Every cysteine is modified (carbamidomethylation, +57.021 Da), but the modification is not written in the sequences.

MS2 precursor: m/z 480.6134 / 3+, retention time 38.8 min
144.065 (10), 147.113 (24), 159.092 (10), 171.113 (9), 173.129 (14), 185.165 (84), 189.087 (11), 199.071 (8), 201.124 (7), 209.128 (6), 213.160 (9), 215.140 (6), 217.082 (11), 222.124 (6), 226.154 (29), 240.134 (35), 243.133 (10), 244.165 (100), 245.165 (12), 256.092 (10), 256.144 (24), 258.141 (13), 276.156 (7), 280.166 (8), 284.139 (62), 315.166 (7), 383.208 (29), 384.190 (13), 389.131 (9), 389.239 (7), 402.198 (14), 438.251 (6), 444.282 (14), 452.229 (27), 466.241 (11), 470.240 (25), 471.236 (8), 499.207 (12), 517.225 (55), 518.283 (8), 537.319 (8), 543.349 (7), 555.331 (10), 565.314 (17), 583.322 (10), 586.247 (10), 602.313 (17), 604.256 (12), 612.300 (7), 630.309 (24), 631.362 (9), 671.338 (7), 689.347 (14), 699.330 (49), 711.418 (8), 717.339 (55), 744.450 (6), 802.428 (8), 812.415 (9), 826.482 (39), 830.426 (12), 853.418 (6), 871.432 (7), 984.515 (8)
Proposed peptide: VIGSEKPWVSLPK
Est. probability: 0.99
Modified residues: none | Calculated mass: 1438.8184 Da | Precursor mass error: -0.0 ppm | Share of listed intensity explained: 36% | Protein match: 40S ribosomal protein S4 (MMYC01_200788, A0A175WHN2) | Species: Madurella mycetomatis | Measured neutral mass: 1438.818 Da
Peak assignments: y2 at 244.165, a2 at 185.165, y7 at 826.482, y2-H2O at 226.154, internal PWV at 383.208, internal PWVS at 470.240, y1 at 147.113, internal GSEK at 402.198, y4 at 444.282, internal PWVSL at 583.322, imm. W at 159.092, b2 at 213.160, y6-H2O at 711.418, y5 at 543.349

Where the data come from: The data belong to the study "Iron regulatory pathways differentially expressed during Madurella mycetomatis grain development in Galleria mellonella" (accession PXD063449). Species: Madurella mycetomatis. Madurella mycetomatis grain formation was studied in a Galleria mellonella larval infection model by transcriptomics. Conditions of this sample: strain: MM55; material: mycelia; treatment: iron limitation; time: 7 days; medium: iron-deplete yeast nitrogen base with glucose and glutamine, pH 6.5; extract: SDS lysate, FASP tryptic digest. Protease used: trypsin. Spectra were recorded on Q Exactive using HCD fragmentation.